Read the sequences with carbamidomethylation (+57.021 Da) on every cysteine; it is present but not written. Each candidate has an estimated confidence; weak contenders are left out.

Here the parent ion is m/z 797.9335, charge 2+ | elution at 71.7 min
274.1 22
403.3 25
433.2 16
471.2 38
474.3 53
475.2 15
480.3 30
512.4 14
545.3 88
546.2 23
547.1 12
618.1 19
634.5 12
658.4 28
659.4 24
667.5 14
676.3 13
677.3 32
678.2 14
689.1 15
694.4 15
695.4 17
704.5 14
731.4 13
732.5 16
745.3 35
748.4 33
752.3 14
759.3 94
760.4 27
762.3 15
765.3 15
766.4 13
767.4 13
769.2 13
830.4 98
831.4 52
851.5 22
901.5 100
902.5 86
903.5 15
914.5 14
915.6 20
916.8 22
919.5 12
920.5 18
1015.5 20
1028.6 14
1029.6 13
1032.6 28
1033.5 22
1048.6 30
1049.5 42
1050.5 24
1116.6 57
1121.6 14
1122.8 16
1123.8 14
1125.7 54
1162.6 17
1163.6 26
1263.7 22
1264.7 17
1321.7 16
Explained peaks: 274.1 -> y2 +VR, 403.3 -> y3 +E, 474.3 -> y4 +A, 545.3 -> y5 +A, 658.4 -> y6 +I, 759.3 -> y7 +T, 830.4 -> y8 +A, 901.5 -> y9 +A, 1048.6 -> y10 +F, 1162.6 -> y11 +N, 1263.7 -> y12 +T, 689.1 -> y13^2 +L, 762.3 -> y14^2 +F, 433.2 -> b4, 694.4 -> b6 +NF, 765.3 -> b7 +A, 1121.6 -> b11, 1321.7 -> b13 +AE, 676.3 -> b6-18, 677.3 -> b6-17, 919.5 -> b9-18, 920.5 -> b9-17, 1032.6 -> b10-18, 475.2 -> y4+i, 546.2 -> y5+i, 678.2 -> b6-17+i, 760.4 -> y7+i, 831.4 -> y8+i, 1264.7 -> y12+i
Putative peptide: AFLTNFAATIAAEVR
Confidence: 99%
Calculated monoisotopic mass: 1593.8515 Da; Mass error: +0.6 ppm; Explained intensity: 53%; Bonds covered: 13 of 14; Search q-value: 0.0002; From protein: 3-ketoacyl-CoA reductase (TCDM_06071, V5BCN8); Precursor neutral mass: 1593.852 Da

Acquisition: Species of origin: Trypanosoma cruzi Dm28c. Experimental condition: strain: Dm28c; genotype: wild type. The proteins had been digested by trypsin. The experiment used LTQ Orbitrap XL ETD as its mass spectrometer. Expect fragment mass errors of up to 0.5 m/z.